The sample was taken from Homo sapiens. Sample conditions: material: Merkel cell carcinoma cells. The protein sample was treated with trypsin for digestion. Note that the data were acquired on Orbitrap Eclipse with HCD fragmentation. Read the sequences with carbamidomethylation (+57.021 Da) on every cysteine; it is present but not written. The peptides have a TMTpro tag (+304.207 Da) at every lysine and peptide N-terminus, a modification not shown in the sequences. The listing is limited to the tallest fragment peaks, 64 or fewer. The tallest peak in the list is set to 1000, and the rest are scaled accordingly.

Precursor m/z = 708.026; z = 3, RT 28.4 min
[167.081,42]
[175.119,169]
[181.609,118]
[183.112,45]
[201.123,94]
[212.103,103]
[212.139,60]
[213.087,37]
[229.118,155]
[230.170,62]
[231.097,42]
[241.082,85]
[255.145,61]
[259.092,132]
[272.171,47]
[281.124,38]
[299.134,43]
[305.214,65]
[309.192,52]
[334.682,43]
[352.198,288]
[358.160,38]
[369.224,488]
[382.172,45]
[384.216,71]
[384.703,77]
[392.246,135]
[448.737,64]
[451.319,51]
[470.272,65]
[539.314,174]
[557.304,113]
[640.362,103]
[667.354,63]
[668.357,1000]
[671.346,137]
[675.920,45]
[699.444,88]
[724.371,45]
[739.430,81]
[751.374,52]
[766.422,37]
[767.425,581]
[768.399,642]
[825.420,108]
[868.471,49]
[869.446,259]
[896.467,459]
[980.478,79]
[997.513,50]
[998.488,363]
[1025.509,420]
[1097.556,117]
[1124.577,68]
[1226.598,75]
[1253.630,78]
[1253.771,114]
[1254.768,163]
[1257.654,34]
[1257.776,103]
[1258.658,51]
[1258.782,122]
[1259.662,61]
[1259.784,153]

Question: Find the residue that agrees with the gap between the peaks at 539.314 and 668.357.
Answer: That is a gap of 129.043, so it matches glutamate (E) (residue mass 129.043).

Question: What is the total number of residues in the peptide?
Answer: 16 residues long.

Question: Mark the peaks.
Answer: {"y1": 175.119, "y2": 272.171, "y3": 369.224, "y4": 470.272, "y5": 557.304, "y6": 671.346, "y7": 768.399, "y7++": 384.703, "y8": 869.446, "y9": 998.488, "y10": 1097.556, "y11": 1226.598, "b1": 392.246, "b2": 539.314, "b3": 668.357, "b4": 767.425, "b5": 896.467, "b6": 1025.509, "b7": 1124.577, "b8": 1253.630, "y2-NH3": 255.145, "y3-NH3": 352.198, "y7-NH3": 751.374, "y9-H2O": 980.478, "a3": 640.362, "a4": 739.430, "a5": 868.471, "a6": 997.513, "int EV-CO": 201.123, "int PN": 212.103, "int ET-H2O": 213.087, "int EV": 229.118, "int ET": 231.097, "int EE-H2O": 241.082, "int EE": 259.092, "int PNS-H2O": 281.124, "int PNS": 299.134, "int EVE": 358.160, "cleaved tag": 305.214}

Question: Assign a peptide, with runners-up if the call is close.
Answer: SFEVEEVETPNSTPPR
P(correct): 0.99

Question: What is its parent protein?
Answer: Septin-9 (SEPTIN9, Q9UHD8), residues 30 to 45.